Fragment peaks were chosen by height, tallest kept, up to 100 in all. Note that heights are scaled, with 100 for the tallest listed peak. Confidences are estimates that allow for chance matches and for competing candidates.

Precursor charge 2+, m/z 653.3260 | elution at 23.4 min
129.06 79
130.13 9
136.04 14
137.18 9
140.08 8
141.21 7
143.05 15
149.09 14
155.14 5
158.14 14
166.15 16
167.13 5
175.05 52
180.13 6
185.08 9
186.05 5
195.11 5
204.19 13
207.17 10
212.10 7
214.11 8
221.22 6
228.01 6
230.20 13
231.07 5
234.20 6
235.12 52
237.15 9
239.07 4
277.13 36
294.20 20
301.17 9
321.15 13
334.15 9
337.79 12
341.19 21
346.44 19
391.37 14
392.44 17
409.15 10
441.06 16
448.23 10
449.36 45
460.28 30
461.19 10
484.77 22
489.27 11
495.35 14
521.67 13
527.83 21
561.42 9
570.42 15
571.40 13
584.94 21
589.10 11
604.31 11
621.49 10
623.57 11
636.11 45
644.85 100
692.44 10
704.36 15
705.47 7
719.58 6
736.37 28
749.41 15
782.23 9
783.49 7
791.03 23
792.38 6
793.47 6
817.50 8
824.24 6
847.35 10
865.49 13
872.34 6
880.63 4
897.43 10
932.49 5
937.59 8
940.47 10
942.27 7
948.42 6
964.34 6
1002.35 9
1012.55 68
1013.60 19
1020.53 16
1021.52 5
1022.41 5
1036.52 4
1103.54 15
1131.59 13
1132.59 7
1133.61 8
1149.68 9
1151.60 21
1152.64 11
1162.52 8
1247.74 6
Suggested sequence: HRFEVNNAYR
Estimated confidence: almost certain
PTMs: none | Monoisotopic mass: 1304.6374 Da | Error: +0.0 ppm | Intensity explained: 31% | Bonds covered: 7 of 9 | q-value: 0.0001 | Protein: CTP synthase (pyrG, A0QYQ7) | Species: Mycolicibacterium smegmatis | Residues the ladder does not order: V5-N6, A8-Y9
Matched peaks:
m/z 1012.55: y8
m/z 175.05: y1
m/z 449.36: b7²⁺
m/z 277.13: b2-NH3
m/z 736.37: y6
m/z 584.94: y9²⁺
m/z 1151.60: y9-NH3
m/z 294.20: b2
m/z 1013.60: y8 isotope
m/z 441.06: b3
m/z 570.42: b4
m/z 136.04: imm. Y
m/z 158.14: y1-NH3
m/z 321.15: y2-NH3
m/z 865.49: y7
m/z 1131.59: b9
m/z 1152.64: y9-NH3 isotope
m/z 897.43: b7
m/z 409.15: y3
m/z 847.35: y7-H2O
m/z 1132.59: b9 isotope
m/z 783.49: b6

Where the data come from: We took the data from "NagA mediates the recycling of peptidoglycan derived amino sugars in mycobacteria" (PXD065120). The material is from Mycolicibacterium smegmatis. The sample: material: whole cells; medium: Middlebrook 7H9; time: mid-exponential phase (OD600 0.8); genotype: nagA deletion mutant. Cleavage enzyme: trypsin. The spectra were recorded on Orbitrap Fusion. Expect fragment mass errors of up to 0.5 m/z.